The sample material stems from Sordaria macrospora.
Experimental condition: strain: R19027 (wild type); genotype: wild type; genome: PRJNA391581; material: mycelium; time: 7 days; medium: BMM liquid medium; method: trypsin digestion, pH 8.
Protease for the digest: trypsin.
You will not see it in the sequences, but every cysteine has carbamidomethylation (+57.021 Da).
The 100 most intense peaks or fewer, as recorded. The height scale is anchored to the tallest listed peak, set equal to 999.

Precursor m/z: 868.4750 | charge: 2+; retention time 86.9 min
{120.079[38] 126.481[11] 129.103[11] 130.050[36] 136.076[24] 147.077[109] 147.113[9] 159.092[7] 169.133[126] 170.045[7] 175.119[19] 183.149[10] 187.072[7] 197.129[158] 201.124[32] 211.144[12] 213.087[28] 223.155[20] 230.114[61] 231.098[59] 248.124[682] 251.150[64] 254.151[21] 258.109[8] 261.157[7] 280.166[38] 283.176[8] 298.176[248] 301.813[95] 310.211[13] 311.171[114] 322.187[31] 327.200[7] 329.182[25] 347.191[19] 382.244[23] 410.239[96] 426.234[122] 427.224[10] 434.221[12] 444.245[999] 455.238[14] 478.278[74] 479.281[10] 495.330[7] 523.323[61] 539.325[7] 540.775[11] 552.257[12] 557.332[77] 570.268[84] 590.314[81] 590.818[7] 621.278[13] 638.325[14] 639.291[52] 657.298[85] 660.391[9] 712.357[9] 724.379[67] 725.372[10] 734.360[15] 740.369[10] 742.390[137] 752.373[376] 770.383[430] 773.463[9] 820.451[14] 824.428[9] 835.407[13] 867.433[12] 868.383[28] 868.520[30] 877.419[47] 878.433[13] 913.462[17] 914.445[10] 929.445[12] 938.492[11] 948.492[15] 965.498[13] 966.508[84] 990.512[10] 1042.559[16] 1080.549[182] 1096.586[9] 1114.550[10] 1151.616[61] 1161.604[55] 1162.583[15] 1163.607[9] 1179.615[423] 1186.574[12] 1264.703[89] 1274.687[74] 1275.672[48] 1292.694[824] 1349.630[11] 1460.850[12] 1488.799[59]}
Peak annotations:
| m/z | ion |
|---|---|
| 147.077 | y(1) |
| 248.124 | y(2) |
| 347.191 | y(3) |
| 444.245 | y(4) |
| 557.332 | y(5) |
| 251.150 | b(2) |
| 455.238 | b(4) |
| 570.268 | b(5) |
| 657.298 | b(6) |
| 770.383 | b(7) |
| 434.221 | b(8)++ |
| 966.508 | b(9) |
| 1080.549 | b(10) |
| 540.775 | b(10)++ |
| 1179.615 | b(11) |
| 590.314 | b(11)++ |
| 1292.694 | b(12) |
| 1488.799 | b(14) |
| 130.050 | y(1)-NH3 |
| 230.114 | y(2)-H2O |
| 231.098 | y(2)-NH3 |
| 329.182 | y(3)-H2O |
| 426.234 | y(4)-H2O |
| 427.224 | y(4)-NH3 |
| 539.325 | y(5)-H2O |
| 552.257 | b(5)-H2O |
| 639.291 | b(6)-H2O |
| 752.373 | b(7)-H2O |
| 948.492 | b(9)-H2O |
| 1161.604 | b(11)-H2O |
| 1162.583 | b(11)-NH3 |
| 1274.687 | b(12)-H2O |
| 1275.672 | b(12)-NH3 |
| 223.155 | a(2) |
| 742.390 | a(7) |
| 1151.616 | a(11) |
| 1264.703 | a(12) |
| 169.133 | int PV-CO |
| 183.149 | int IP-CO |
| 197.129 | int PV |
| 201.124 | int SI |
| 211.144 | int IP |
| 280.166 | int SIP-H2O |
| 298.176 | int SIP |
| 310.211 | int IPV |
| 311.171 | int PVN |
| 327.200 | int NVI |
| 410.239 | int PVNV |
| 523.323 | int PVNVI |
| 120.079 | immonium F |
| 590.818 | b(11)++ iso1 |
Best match: HLGFDSIPVNVIPVTQ
Certainty: almost certain, 99%
Calculated mass: 1734.9305 Da
Mass error: +2.9 ppm
Intensity explained: 88%
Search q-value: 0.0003
Source protein: 40S ribosomal protein S17 (SMACR_07374, A0A8S8ZJZ2)
Position in protein: 114-129
Order taken from the database: H1-L2, G3-F4